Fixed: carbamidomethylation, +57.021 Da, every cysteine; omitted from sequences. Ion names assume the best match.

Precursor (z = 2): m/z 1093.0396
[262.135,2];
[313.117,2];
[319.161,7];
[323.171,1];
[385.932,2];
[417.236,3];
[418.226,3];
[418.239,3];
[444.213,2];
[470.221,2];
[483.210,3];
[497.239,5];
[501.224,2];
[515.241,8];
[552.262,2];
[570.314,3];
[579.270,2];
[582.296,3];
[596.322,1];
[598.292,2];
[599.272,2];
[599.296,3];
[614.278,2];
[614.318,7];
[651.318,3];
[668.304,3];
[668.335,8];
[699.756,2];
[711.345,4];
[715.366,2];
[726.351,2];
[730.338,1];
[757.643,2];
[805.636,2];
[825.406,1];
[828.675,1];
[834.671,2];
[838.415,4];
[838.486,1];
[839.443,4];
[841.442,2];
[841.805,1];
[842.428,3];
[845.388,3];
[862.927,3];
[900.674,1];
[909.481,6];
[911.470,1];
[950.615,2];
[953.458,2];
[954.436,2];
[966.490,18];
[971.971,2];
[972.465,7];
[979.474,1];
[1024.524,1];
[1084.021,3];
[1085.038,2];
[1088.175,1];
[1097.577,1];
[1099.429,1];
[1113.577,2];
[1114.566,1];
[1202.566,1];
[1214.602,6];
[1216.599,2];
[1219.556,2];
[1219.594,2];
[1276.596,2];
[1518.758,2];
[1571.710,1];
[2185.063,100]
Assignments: y2 262.14; y3 319.16; y4 418.23; b4 444.21; b5-18 497.24; b5 515.24; y12-17(2+) 599.30; b6 614.32; y6 668.34; b7-18 711.35; b8-17 825.41; y8 838.42; b8 842.43; y17-17(2+) 862.93; y9 909.48; b9-18 953.46; b9-17 954.44; y10 966.49; y19(2+) 971.97; p-18(2+) 1084.02; y11 1113.58; b11-17 1202.57; y12 1214.60; b11 1219.59; b12 1276.60; p 2185.06
Plausible peptides:
1) LENSAVDLETFGAGLSYVGDK	very strong, 99%
Mods: none | Precursor mass error: +2.7 ppm | Intensity explained: 68% | Cleavages seen: 14 of 20 | Species: Caulobacter vibrioides | Measured neutral mass: 2184.065 Da

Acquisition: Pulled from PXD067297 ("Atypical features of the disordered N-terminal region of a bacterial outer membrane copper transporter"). Organism(s): Caulobacter vibrioides NA1000. The sample: strain: NA1000; medium: PYE. Proteolytic enzyme: trypsin. Spectra from timsTOF Pro.